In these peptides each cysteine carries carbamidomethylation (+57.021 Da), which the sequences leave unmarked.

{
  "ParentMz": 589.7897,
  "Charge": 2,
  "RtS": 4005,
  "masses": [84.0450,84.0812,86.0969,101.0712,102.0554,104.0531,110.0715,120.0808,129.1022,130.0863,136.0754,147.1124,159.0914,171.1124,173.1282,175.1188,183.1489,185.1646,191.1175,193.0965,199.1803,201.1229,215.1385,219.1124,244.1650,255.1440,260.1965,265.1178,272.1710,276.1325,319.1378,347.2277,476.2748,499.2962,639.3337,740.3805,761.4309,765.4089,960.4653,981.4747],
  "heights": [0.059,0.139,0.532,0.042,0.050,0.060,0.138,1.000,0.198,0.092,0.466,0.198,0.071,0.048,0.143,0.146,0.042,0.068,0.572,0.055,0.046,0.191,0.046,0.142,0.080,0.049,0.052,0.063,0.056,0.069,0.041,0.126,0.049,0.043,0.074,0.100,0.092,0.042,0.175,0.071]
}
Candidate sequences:
* AFGYTYESLK	0.99
Formula: C56H79N11O17 | Error: -0.6 ppm | Bonds covered: 8 of 9 | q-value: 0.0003 | Observed mass: 1177.565 Da
Labelled peaks: 120.0808 (F immonium), 191.1175 (a2), 86.0969 (L/I immonium), 136.0754 (Y immonium), 129.1022 (y1-H2O), 147.1124 (y1), 201.1229 (internal-SL), 960.4653 (y8), 173.1282 (internal-SL-CO), 219.1124 (b2), 84.0812 (K-NH3 immonium), 347.2277 (y3), 740.3805 (y6), 130.0863 (y1-NH3), 639.3337 (y5), 276.1325 (b3), 265.1178 (internal-YT), 84.0450 (E-H2O immonium), 260.1965 (y2), 102.0554 (E immonium), 476.2748 (y4)

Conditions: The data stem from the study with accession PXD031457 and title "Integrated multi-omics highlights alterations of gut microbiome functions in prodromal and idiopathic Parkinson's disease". Sample conditions: organism: human gut metagenome; material: feces. The proteins were cleaved with trypsin. Acquisition was done on Q Exactive HF.